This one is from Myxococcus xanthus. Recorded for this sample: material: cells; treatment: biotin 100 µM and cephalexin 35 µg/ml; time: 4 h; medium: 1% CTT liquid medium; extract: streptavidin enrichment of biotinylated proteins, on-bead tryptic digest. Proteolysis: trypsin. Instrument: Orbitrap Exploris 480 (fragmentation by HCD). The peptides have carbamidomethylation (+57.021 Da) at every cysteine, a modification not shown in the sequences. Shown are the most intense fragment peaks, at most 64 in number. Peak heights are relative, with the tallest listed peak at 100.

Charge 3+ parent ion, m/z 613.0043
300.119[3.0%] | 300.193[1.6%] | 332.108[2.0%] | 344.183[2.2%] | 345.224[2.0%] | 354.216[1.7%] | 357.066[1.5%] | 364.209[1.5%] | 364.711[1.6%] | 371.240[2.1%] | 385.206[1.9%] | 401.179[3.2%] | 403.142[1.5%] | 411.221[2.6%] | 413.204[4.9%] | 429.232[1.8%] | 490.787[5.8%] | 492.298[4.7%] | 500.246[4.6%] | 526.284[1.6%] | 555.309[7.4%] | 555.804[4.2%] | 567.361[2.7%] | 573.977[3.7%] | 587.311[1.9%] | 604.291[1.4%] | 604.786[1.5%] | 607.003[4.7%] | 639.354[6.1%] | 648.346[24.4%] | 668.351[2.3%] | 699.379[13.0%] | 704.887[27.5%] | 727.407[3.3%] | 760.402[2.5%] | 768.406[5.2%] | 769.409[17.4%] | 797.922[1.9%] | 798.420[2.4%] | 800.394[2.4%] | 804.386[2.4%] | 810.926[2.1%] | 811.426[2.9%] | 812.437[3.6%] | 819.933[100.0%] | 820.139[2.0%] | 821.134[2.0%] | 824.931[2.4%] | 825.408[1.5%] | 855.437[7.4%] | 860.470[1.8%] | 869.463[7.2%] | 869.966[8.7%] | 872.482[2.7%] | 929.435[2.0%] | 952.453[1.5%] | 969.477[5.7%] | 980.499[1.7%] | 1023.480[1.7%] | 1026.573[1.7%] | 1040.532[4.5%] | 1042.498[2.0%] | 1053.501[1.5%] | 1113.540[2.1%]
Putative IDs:
- VVTELWEQERPVPVR (firm)
Modified residues: none
Chemical formula: C83H133N23O24
Calculated monoisotopic mass: 1835.9894 Da
Mass error: +0.9 ppm
Residues whose order the peaks leave open: Q8-R10, P11-V12, P13-R15
Fragment matches:
ion	m/z
b3	300.193
internal-TEL	344.183
y3-NH3	354.216
y3	371.240
b4-H2O	411.221
b4	429.232
y8++	490.787
y9++	555.309
y5	567.361
precursor-H2O+++	607.003
y10++	648.346
y11++	704.887
y12-H2O++	760.402
y12++	769.409
y13-H2O++	810.926
y13-NH3++	811.426
y13++	819.933
y14-H2O++	860.470
y14++	869.463
y14++ 13C	869.966
Probable second peptide in the scan: ADANSEFFGIR, 2+, precursor 613.79. Ions: y3 345.224, y6 768.406, y7 855.437, y8 969.477